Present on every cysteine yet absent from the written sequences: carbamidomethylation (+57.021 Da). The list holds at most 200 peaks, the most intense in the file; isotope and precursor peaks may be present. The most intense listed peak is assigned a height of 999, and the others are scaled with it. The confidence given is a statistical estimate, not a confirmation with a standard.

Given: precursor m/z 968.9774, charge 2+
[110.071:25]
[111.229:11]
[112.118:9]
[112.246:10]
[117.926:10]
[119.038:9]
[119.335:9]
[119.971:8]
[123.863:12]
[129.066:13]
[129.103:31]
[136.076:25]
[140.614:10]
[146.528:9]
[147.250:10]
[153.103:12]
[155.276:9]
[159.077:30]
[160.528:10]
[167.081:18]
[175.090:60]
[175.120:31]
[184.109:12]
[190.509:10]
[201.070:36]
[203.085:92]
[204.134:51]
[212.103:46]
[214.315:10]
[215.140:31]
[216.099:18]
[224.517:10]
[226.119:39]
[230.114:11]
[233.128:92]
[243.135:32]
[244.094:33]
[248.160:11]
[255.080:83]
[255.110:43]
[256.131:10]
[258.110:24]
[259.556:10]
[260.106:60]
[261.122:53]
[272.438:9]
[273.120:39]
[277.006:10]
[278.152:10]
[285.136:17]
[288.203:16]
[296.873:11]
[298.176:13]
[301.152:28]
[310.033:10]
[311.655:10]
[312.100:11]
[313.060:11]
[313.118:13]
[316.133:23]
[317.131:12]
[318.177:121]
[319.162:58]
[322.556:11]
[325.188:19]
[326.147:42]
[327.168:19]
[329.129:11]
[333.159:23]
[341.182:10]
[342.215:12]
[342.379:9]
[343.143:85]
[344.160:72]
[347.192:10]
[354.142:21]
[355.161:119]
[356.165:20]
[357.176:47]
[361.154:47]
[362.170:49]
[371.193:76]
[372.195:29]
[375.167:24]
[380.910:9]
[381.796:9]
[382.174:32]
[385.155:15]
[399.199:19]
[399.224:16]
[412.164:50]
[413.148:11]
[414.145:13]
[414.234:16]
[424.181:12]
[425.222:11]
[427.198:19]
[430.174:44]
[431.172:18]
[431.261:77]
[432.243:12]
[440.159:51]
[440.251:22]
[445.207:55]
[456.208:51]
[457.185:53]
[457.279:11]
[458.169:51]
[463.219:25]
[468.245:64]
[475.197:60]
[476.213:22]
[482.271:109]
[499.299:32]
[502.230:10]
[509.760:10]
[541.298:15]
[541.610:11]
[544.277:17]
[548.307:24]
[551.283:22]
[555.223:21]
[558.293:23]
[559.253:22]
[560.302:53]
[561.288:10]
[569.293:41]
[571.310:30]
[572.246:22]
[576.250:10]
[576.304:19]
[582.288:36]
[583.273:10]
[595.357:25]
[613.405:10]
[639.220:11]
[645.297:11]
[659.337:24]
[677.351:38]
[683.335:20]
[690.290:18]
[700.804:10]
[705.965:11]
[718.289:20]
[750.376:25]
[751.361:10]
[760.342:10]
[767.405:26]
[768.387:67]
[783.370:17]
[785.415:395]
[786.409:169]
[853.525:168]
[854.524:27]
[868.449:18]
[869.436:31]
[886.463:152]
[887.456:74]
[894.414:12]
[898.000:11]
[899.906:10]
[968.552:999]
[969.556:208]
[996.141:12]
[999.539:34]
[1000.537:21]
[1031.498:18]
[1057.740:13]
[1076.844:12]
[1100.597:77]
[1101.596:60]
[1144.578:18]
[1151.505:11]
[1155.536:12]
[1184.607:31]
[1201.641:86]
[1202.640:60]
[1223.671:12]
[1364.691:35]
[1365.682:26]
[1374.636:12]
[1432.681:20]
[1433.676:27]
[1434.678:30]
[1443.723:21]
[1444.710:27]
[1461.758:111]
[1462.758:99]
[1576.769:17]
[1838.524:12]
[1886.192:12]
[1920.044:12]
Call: MAGTNPYTTITPQEINGK selected as M+1 (confidence 0.90)
Modifications: none
Chemical formula: C83H134N22O29S
Calculated mass: 1934.9408 Da
Cleavages seen: 14 of 17
Protein: Alpha-actinin-1 (ACTN1, P12814)
Protein positions: 586-603
Protein's organism: Homo sapiens
Measured neutral mass: 1935.940 Da (M+1 peak)
Ion assignments:
  204.134 y2
  318.177 y3
  431.261 y4
  560.302 y5
  785.415 y7
  886.463 y8
  999.539 y9
  1100.597 y10
  1201.641 y11
  1461.758 y13
  203.085 b2
  260.106 b3
  361.154 b4
  475.197 b5
  572.246 b6
  129.103 y1-18
  301.152 y3-17
  414.234 y4-17
  767.405 y7-18
  768.387 y7-17
  868.449 y8-18
  869.436 y8-17
  1184.607 y11-17
  343.143 b4-18
  457.185 b5-18
  458.169 b5-17
  555.223 b6-17
  718.289 b7-17
  175.090 a2
  333.159 a4
  129.066 int AG
  159.077 int GT
  184.109 int NP-28
  212.103 int NP
  215.140 int TI
  216.099 int TN
  226.119 int PQ
  230.114 int AGT
  233.128 int PY-28
  243.135 int EI
  255.110 int GTN-18
  258.110 int QE
  261.122 int PY
  273.120 int GTN
  327.168 int TPQ
  344.160 int PYT-18
  355.161 int PQE
  357.176 int EIN
  362.170 int PYT
  371.193 int QEI
  375.167 int NPY
  440.251 int ITPQ
  456.208 int TPQE
  463.219 int PYTT
  468.245 int PQEI
  476.213 int TNPY
  576.304 int PYTTI
  582.288 int PQEIN
  677.351 int PYTTIT
  136.076 imm(Y)
  356.165 int PQE+i
  372.195 int QEI+i
  1000.537 y9+i
  1101.596 y10+i
  1202.640 y11+i
  1462.758 y13+i

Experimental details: Source species: Homo sapiens. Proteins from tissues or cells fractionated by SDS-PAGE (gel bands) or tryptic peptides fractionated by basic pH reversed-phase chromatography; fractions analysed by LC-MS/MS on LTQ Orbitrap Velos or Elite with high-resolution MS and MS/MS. Ions fragmented via HCD.